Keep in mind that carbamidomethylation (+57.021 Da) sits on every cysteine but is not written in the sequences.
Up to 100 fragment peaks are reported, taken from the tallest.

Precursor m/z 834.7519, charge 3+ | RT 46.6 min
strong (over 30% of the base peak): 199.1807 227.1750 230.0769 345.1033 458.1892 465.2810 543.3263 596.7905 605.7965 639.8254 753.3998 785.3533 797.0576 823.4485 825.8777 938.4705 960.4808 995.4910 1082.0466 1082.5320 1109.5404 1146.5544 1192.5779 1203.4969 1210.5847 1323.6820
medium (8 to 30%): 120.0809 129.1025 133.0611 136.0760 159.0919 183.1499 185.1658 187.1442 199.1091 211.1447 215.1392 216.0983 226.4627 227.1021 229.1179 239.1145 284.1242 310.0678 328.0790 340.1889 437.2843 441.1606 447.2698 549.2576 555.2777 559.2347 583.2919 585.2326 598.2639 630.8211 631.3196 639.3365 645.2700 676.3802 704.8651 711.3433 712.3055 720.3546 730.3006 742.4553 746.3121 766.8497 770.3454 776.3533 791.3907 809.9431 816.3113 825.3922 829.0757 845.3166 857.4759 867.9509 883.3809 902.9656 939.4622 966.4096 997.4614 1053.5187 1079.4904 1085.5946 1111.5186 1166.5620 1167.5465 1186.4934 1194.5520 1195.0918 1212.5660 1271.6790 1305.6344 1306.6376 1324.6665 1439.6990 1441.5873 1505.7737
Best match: LPEGWDADLPHWDLDAKPVATR
P(correct): 0.99
Modified residues: none
Chemical formula: C114H168N30O34
Error: -0.0 ppm
Bonds covered: 15 of 21
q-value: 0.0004
Stretches of unproven order: A7-D8, A16-K17, P18-R22
Peak annotations: 159.0919: imm. W; 183.1499: a2; 211.1447: b2; 340.1889: b3; 543.3263: y5; 583.2919: b5; 704.8651: y12^2; 742.4553: y7; 753.3998: y13^2; 766.8497: b13^2; 797.0576: y21^3; 809.9431: y14^2; 829.0757: precursor-NH3^3; 857.4759: y8; 902.9656: y16^2; 960.4808: y17^2; 997.4614: b9; 1053.5187: y18^2; 1082.0466: y19^2; 1085.5946: y10; 1146.5544: y20^2; 1195.0918: y21^2; 1271.6790: y11; 1505.7737: y13

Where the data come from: Enzyme used for proteolysis: trypsin. Acquired on orbitrap with HCD.